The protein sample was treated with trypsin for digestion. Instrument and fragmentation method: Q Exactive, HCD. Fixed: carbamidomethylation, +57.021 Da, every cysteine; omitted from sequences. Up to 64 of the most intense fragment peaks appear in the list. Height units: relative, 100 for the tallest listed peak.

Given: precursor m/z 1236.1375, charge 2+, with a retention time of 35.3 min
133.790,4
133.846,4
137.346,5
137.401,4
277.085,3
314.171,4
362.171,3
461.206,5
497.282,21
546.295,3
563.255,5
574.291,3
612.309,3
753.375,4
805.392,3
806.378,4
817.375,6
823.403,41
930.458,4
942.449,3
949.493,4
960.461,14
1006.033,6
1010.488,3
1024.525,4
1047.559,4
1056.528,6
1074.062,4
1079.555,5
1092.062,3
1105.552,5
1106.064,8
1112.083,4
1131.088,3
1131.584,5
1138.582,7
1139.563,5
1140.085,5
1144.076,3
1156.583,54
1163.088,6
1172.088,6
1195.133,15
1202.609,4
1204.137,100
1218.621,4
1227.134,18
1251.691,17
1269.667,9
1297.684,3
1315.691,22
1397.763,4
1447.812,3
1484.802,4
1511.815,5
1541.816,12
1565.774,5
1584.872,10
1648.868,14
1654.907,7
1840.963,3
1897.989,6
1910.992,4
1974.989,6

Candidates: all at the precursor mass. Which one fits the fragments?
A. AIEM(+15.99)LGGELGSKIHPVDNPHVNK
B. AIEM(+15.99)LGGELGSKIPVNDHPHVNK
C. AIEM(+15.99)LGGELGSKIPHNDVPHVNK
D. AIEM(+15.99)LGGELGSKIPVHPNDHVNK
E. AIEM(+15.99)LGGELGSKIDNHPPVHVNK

D, that is, AIEM(+15.99)LGGELGSKIPVHPNDHVNK.

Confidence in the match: very strong
Explained peaks:
277.085 → int EM(+15.99)
314.171 → b3
461.206 → b4
497.282 → y4
546.295 → a5
563.255 → int PNDHV
574.291 → b5
612.309 → y5
753.375 → b8-CH4SO
805.392 → y7-H2O
806.378 → y7-NH3
817.375 → b8
823.403 → y7
930.458 → b9
942.449 → y8-H2O
949.493 → y18++
960.461 → y8
1006.033 → y19++
1047.559 → y20-CH4SO++
1056.528 → b20++
1079.555 → y20++
1106.064 → b21++
1112.083 → y21-CH4SO++
1138.582 → y10-H2O
1139.563 → y10-NH3
1144.076 → y21++
1156.583 → y10
1163.088 → b22++
1202.609 → b12
1204.137 → p-CH4SO++
1227.134 → p-H2O++
1251.691 → b13-CH4SO
1269.667 → y11
1297.684 → b13-H2O
1315.691 → b13
1397.763 → y12
1447.812 → b15-CH4SO
1484.802 → y13
1511.815 → b15
1541.816 → y14
1584.872 → b16-CH4SO
1648.868 → b16
1654.907 → y15
1840.963 → y17
1897.989 → y18
1910.992 → b19-CH4SO
1974.989 → b19